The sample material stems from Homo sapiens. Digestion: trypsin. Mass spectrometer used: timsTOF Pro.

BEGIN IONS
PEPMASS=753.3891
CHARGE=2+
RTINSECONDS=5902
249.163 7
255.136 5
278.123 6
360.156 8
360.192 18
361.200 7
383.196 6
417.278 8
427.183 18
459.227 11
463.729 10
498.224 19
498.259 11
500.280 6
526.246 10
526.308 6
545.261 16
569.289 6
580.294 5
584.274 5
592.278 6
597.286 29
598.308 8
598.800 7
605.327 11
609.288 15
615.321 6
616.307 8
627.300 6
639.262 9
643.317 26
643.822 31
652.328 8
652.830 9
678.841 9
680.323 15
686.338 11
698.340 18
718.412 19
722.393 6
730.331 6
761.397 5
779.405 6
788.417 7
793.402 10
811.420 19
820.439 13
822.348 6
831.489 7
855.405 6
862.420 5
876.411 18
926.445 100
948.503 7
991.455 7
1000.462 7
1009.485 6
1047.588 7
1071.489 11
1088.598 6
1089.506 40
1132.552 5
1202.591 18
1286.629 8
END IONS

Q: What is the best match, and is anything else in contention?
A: APVDDVTLDYLTAL
Certainty: 98%
Competing matches: none found

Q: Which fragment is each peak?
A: 417.28 = y4 | 383.20 = b4 | 498.22 = b5 | 597.29 = b6 | 698.34 = b7 | 811.42 = b8 | 926.45 = b9 | 1089.51 = b10 | 1202.59 = b11 | 680.32 = b7-H2O | 793.40 = b8-H2O | 1071.49 = b10-H2O | 569.29 = a6 | 427.18 = internal PVDD | 627.30 = internal PVDDVT

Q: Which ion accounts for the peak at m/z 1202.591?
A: The signal at m/z 1202.591 corresponds to b11, namely the first 11 residues (APVDDVTLDYL), charge 1+.

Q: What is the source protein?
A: Ankyrin-2 (ANK2, Q01484), residues 356 to 369.